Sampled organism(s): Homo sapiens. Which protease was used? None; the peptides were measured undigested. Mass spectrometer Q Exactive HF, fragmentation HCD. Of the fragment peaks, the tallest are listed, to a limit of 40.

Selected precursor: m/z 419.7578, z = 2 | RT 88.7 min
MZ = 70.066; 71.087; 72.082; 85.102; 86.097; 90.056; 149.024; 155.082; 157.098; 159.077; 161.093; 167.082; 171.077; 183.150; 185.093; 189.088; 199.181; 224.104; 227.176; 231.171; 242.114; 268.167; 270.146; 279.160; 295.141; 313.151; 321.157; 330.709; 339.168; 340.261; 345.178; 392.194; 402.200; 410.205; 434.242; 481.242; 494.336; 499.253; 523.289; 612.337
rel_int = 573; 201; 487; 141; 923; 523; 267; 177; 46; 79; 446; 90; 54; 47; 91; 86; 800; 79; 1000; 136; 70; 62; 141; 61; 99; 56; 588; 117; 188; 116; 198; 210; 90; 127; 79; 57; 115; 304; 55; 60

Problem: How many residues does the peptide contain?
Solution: Residues: 9.

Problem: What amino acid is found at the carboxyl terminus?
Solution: It is alanine (A).

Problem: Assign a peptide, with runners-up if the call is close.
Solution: LLLPGPSAA
Chance of being right: 90%
Could also be: LLLPGPAAS, probability 5%
The evidence is split between these peptides.

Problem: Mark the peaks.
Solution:
b2	227.176
immonium L/I	86.097
a2	199.181
immonium P	70.066
y1	90.056
y2	161.093
y6	499.253
y4	345.178
internal PGPS	339.168
internal PG	155.082
internal PGPSA	410.205
b3	340.261
b5	494.336
internal PS	185.093
internal PS-H2O	167.082
y5	402.200
internal GPS-H2O	224.104
internal SA	159.077
internal GPS	242.114
internal LPG	268.167
y7	612.337
y6-H2O	481.242
internal GPSA	313.151
internal PS-CO	157.098

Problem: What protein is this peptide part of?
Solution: Peptidyl-prolyl cis-trans isomerase B (PPIB, P23284), residues 25 to 33.

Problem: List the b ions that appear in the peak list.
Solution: b2, b3 and b5.